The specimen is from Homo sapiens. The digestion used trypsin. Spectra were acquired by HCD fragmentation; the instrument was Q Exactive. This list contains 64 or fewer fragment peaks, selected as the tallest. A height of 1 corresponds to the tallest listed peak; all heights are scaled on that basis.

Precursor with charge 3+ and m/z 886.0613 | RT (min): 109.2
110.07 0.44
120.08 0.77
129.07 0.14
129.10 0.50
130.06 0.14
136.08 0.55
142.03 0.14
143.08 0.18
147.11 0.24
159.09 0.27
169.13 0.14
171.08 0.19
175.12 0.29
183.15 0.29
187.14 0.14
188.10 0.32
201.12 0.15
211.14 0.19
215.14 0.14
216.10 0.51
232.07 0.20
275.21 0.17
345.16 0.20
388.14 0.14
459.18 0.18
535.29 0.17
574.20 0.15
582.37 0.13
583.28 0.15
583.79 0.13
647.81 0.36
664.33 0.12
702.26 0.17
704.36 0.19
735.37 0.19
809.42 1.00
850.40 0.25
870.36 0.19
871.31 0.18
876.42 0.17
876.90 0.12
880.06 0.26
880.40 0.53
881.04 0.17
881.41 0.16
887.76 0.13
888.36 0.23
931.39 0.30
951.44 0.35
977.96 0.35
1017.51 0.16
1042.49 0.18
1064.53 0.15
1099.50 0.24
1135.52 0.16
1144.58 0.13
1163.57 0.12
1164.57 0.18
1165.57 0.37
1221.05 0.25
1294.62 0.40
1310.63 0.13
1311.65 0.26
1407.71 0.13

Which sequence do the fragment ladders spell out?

Precursor m/z 886.0613 at 3+ works out to 2655.162 Da neutral mass.

y series, reading in from the C-terminus, initial value water plus a proton (19.018):
y1 147.11: +128.09 = K
y2 275.21: +128.10 = K
y4 535.29: +260.08 = a mass that would fit E + M
y5 664.33: +129.04 = E
y6 735.37: +71.04 = A
y7 850.40: +115.03 = D
y8 951.44: +101.04 = T
y9 1064.53: +113.09 = L/I
y10 1165.57: +101.04 = T
y11 1294.62: +129.05 = E
y12 1407.71: +113.09 = L/I
From the last y ion to the whole peptide (MH+): 1248.46 = a stretch of undetermined residues

From the N-terminus, the b series, with one proton (1.007) as its origin:
b2 216.10: +215.09 = a mass that would fit N + T, or Q + S
b4 388.14: +172.04 = a mass that would fit D + G
b5 459.18: +71.04 = A
b6 574.20: +115.02 = D
b7 702.26: +128.06 = Q
b8 888.36: +186.10 = W

b 888.36 plus y 1407.71 differs from the neutral mass plus two protons by 361.11 = a stretch of undetermined residues

Sequence with mass gaps: <gap 215.09><gap 172.04>ADQW<gap 361.11>LETLTDAE<gap 260.08>KK. Any L could be I.

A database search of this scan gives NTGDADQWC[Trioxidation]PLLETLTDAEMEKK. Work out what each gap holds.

The gap of 215.09 is NT, calculated 215.091.
The gap of 172.04 is GD, calculated 172.048.
The gap of 361.11 is C[Trioxidation]PL, calculated 361.131.
The gap of 260.08 is ME, calculated 260.083.
Peptide mass: 2655.168 Da (calculated).

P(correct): 90%
Identified fragments: {"147.11": "y1", "275.21": "y2", "535.29": "y4", "664.33": "y5", "735.37": "y6", "850.40": "y7", "951.44": "y8", "1064.53": "y9", "1165.57": "y10", "1294.62": "y11", "647.81": "y11^2", "1407.71": "y12", "704.36": "y12^2", "809.42": "y14^2", "977.96": "y16^2", "1099.50": "y18^2", "1221.05": "y21^2", "216.10": "b2", "388.14": "b4", "459.18": "b5", "574.20": "b6", "702.26": "b7", "888.36": "b8", "129.10": "y1-18", "876.42": "y15-17^2", "871.31": "b8-17", "188.10": "a2", "880.06": "p-18^3", "880.40": "p-17^3", "183.15": "internal PL-28", "187.14": "internal TL-28", "211.14": "internal PL", "215.14": "internal TL", "159.09": "imm(W)"}